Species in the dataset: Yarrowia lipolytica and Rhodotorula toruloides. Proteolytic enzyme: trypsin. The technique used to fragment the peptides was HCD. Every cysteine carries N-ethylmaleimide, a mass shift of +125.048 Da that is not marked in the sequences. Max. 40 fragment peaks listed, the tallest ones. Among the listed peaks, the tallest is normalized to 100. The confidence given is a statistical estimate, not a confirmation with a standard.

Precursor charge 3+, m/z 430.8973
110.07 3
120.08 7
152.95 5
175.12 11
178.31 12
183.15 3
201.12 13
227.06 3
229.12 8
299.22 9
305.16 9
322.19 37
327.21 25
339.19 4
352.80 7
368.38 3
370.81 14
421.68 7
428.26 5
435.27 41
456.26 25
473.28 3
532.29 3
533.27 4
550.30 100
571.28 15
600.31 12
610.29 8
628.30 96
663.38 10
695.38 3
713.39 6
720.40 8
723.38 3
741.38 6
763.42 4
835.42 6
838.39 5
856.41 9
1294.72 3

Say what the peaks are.
175.12 y1+ +R, 322.19 y2+ +F, 435.27 y3+ +I, 550.30 y4+ +D, 663.38 y5+ +L, 720.40 y6+ +G, 835.42 y7+ +N(+0.98), 327.21 b3+ +RAV, 456.26 b4+ +E, 571.28 b5+ +N(+0.98), 628.30 b6+ +G, 741.38 b7+ +L, 856.41 b8+ +D, 305.16 y2-NH3+, 532.29 y4-H2O+, 533.27 y4-NH3+, 610.29 b6-H2O+, 723.38 b7-H2O+, 299.22 a3+, 428.26 a4+, 600.31 a6+, 713.39 a7+, 201.12 int(VE-CO), 229.12 int(VE), 120.08 Imm-F

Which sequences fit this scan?
RAVEN(+0.98)GLDIFR [99%]

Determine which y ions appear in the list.
y1, y2, y3, y4, y5, y6 and y7.

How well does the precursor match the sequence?
Referenced to the computed m/z of 430.8982, the error is -2.1 ppm.

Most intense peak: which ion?
The peak at m/z 550.30 comes from y4+, that is, the last 4 residues (DIFR), charge 1+.